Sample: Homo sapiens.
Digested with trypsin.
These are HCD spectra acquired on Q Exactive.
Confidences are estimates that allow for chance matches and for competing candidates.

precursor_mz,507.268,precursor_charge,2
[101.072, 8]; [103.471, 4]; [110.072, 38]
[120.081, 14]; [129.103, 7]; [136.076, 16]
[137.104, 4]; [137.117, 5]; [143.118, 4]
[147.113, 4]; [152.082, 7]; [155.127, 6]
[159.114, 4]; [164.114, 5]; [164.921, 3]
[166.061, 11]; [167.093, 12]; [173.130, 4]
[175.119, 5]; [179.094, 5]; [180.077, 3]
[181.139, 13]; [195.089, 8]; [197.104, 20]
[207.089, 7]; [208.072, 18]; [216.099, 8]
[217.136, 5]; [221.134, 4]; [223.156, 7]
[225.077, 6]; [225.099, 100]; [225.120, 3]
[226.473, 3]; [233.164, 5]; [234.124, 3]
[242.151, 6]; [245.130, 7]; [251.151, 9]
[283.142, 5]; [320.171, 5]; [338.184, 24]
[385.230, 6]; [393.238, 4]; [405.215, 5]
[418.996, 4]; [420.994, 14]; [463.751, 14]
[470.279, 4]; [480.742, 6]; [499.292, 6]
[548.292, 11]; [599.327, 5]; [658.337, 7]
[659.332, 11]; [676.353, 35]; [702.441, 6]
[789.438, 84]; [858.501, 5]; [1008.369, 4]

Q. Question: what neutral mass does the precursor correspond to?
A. Neutral mass = 2 × (m/z − 1.00728) = 1012.521 Da.

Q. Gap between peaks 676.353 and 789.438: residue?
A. The gap equals 113.085 and corresponds to leucine or isoleucine (L/I), which has a residue mass of 113.084.

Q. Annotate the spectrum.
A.
  101.07 imm. Q
  110.07 imm. H
  120.08 imm. F
  136.08 imm. Y
  164.11 y1-NH3
  181.14 y1
  197.10 a2
  207.09 b2-H2O
  221.13 y2-NH3
  223.16 HL-CO internal
  225.10 b2
  242.15 LQ internal
  251.15 HL internal
  320.17 b3-H2O
  338.18 b3
  385.23 y3
  405.22 LQY internal
  463.75 y7^2+
  548.29 y4
  659.33 y5-NH3
  676.35 y5
  789.44 y6

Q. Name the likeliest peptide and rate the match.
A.
- SHLQYFGR[+6.0201]	0.99

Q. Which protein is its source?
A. Integrin alpha-2 (ITGA2, P17301), residues 613 to 620.

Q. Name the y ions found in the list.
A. y1, y3, y4, y5, y6 and y7.